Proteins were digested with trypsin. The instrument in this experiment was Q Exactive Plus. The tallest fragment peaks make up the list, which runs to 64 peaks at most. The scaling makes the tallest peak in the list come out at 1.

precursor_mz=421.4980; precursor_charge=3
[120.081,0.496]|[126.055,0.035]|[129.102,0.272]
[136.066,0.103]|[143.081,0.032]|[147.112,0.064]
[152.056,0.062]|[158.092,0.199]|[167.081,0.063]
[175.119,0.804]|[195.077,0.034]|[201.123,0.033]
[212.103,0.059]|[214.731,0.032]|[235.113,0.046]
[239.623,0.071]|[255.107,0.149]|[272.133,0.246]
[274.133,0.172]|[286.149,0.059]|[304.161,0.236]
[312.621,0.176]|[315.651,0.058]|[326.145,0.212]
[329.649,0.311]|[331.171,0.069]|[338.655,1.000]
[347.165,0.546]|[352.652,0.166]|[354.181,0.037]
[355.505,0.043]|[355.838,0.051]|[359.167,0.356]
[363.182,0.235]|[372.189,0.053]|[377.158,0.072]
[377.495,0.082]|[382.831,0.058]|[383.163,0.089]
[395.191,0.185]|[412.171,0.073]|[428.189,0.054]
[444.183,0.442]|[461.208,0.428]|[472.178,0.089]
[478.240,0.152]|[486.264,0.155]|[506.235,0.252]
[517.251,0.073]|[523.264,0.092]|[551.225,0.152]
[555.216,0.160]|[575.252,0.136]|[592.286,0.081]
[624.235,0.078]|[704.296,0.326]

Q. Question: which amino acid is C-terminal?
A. R, arginine.

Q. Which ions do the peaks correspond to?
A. y1+ +R = 175.119 | y3+ +GD = 347.165 | y4+ +N = 461.208 | b2+ +DR = 272.133 | b3+ +S = 359.167 | b4+ +F = 506.235 | y1-NH3+ = 158.092 | y4-NH3+ = 444.183 | b2-NH3+ = 255.107 | b5-H3PO4+ = 575.252 | b6-H3PO4+ = 704.296 | b6-H3PO4++ = 352.652 | a3+ = 331.171 | a4+ = 478.240 | immonium F = 120.081

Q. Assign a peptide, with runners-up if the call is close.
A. DRSFS[Phospho]ENGDR (almost certain, 99%)

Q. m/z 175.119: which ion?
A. m/z 175.119 is labelled y1+, which refers to the last residue (R), charge 1+.